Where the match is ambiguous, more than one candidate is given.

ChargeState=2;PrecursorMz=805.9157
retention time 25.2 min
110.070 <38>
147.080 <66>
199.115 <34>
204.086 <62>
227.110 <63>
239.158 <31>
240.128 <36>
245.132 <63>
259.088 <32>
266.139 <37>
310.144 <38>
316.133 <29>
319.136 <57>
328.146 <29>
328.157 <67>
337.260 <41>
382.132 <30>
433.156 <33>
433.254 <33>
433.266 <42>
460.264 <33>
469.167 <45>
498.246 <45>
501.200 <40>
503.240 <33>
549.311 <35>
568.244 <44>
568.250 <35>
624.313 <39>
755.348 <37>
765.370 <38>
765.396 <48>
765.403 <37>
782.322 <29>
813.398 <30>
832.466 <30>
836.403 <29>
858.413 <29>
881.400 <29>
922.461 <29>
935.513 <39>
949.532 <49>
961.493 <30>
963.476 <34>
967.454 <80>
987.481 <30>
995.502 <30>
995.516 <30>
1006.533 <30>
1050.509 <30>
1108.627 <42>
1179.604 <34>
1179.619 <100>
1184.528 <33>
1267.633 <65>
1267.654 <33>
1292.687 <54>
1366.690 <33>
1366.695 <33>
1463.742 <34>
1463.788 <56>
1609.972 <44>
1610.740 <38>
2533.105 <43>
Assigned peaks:
m/z 147.080: y1 +Q
m/z 319.136: y3 +GD
m/z 503.240: y5 +AL
m/z 1267.633: y12
m/z 1366.695: y13 +V
m/z 1463.742: y14 +P
m/z 245.132: b2 +FP
m/z 858.413: b8
m/z 995.502: b9 +H
m/z 498.246: b9 2+
m/z 1179.619: b11 +LA
m/z 1292.687: b12 +L
m/z 963.476: y9-NH3
m/z 227.110: b2-H2O
m/z 110.070: Imm-H
Likeliest peptide: FPVSEAQVHLALGDQ (99%)
Modifications: none
Precursor mass error: +4.2 ppm
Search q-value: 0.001
Protein match: Intercellular adhesion molecule 1 (ICAM1, P05362)
Protein's organism: Homo sapiens
Precursor neutral mass: 1609.817 Da
Order taken from the database: S4-V8, G13-D14

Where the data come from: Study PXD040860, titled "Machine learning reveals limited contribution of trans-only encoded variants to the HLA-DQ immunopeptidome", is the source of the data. The sample originates from Homo sapiens. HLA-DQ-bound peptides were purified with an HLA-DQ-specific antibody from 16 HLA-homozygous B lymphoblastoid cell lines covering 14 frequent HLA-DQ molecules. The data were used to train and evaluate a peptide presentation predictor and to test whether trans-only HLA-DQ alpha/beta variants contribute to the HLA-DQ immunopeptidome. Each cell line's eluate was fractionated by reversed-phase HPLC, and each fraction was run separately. The analysis was done without digesting the sample with a protease. Acquisition instrument: TripleTOF 5600.